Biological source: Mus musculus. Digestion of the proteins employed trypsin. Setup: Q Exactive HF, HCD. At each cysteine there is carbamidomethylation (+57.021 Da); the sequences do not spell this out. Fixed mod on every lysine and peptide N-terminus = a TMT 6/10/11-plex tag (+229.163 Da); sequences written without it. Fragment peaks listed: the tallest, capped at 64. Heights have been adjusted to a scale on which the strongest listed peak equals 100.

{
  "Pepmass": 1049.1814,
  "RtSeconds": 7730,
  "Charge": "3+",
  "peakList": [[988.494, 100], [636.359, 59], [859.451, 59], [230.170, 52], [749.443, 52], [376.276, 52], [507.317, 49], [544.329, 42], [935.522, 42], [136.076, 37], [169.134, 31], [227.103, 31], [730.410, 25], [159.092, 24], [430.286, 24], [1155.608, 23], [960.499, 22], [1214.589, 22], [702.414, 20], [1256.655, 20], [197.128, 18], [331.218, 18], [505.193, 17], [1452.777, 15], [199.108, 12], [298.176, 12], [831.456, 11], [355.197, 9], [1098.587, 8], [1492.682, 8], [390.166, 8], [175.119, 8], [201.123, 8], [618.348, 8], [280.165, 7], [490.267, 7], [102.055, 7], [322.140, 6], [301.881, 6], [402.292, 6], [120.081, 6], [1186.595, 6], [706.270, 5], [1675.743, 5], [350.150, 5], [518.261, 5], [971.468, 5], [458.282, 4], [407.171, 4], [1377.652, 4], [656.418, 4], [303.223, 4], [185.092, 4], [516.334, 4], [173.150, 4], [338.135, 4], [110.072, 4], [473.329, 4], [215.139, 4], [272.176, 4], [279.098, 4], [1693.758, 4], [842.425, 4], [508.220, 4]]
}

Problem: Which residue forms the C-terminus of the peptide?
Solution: Lysine (K).

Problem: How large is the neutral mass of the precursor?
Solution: First m/z − 1.00728, then × 3: 3144.522 Da.

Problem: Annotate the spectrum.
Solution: y1 +K 376.276, y2 +M 507.317, y3 +E 636.359, y4 +L 749.443, y5 +W 935.522, y6 +Y 1098.587, y7 +G 1155.608, y8 +T 1256.655, y10 +PV 1452.777, b1 +T 331.218, b2 +V 430.286, b3 +N 544.329, b4 +W 730.410, b5 +E 859.451, b6 +E 988.494, b8 +PE 1214.589, b9 +Y 1377.652, b10 +D 1492.682, b13 +GGS 1693.758, y3-H2O 618.348, b5-NH3 842.425, b6-NH3 971.468, b13-H2O 1675.743, a1 303.223, a2 402.292, a3 516.334, a4 702.414, a5 831.456, a6 960.499, a8 1186.595, int PV-CO 169.134, int SP 185.092, int PV 197.128, int EP-CO 199.108, int VT 201.123, int EP 227.103, int YD 279.098, int PVT-H2O 280.165, int PVT 298.176, int TGY 322.140, int YW 350.150, int PVTG 355.197, int PEY 390.166, int GYW 407.171, int PEYD 505.193, int TGYW 508.220, int PVTGY 518.261, Imm-E 102.055, Imm-Y 136.076, Imm-W 159.092, cleaved tag 230.170

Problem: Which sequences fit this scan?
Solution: TVNWEEPEYDGGSPVTGYWLEMK, probability 0.99

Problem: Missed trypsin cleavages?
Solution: Zero missed sites.

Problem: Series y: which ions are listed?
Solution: y1, y2, y3, y4, y5, y6, y7, y8 and y10.